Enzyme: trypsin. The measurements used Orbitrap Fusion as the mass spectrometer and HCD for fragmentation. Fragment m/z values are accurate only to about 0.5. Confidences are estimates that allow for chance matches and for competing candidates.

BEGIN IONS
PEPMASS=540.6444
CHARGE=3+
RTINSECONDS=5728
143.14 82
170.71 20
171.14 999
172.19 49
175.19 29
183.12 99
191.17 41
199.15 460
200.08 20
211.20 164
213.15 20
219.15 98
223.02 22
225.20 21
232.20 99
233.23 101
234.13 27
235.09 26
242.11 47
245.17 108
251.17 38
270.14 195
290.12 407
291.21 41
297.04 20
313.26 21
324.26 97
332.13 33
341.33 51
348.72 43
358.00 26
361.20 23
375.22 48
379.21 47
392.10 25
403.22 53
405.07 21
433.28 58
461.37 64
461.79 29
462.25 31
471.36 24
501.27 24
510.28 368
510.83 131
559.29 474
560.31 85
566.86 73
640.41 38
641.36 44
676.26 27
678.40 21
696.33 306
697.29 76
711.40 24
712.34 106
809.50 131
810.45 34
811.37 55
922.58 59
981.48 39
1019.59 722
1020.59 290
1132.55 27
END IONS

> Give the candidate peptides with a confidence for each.
1) VVAAFLPLLHPTEGR (secure)

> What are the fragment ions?
175.19: y1 +R | 232.20: y2 +G | 361.20: y3 +E | 559.29: y5 +PT | 696.33: y6 +H | 348.72: y6^2 | 809.50: y7 +L | 922.58: y8 +L | 461.79: y8^2 | 1019.59: y9 +P | 510.28: y9^2 | 566.86: y10^2 +L | 640.41: y11^2 +F | 711.40: y13^2 +AA | 199.15: b2 +VV | 270.14: b3 +A | 341.33: b4 +A | 678.40: y6-H2O | 171.14: a2 | 242.11: a3 | 313.26: a4 | 560.31: y5+i | 697.29: y6+i | 810.45: y7+i | 1020.59: y9+i

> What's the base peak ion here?
The ion observed at m/z 171.14 is a2. It represents the first 2 residues (VV), charge 1+, minus CO.

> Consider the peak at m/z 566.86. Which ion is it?
m/z: 566.86 | Ion: y10^2 | Description: the last 10 residues (LPLLHPTEGR), charge 2+